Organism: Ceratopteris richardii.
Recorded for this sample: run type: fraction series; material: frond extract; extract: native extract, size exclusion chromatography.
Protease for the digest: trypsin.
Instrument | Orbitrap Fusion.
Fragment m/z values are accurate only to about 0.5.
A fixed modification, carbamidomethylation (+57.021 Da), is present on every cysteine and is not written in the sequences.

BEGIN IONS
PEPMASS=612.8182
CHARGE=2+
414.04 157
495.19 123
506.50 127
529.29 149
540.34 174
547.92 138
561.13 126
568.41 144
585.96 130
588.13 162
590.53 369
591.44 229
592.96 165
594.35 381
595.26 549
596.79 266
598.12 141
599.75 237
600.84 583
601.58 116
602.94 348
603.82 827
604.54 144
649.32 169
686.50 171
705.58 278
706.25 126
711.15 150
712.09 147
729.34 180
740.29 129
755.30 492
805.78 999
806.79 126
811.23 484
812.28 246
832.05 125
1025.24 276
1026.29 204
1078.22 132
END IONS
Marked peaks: 811.23: y7, 1025.24: y9 +DV, 414.04: b4, 561.13: b5 +F, 1078.22: b10, 603.82: p-H2O++, 812.28: y7 13C, 1026.29: y9 13C
Putative peptide: AQDVFSAM(ox)LVK (98%)
Modified residues: oxidation on M8 | Elemental formula: C54H89N13O17S | Monoisotopic mass: 1223.6220 Da | Error: -0.1 ppm | Matched intensity: 24% | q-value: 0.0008 | Neutral mass: 1223.622 Da | Order taken from the database: A1-Q2, D3-V4, S6-V10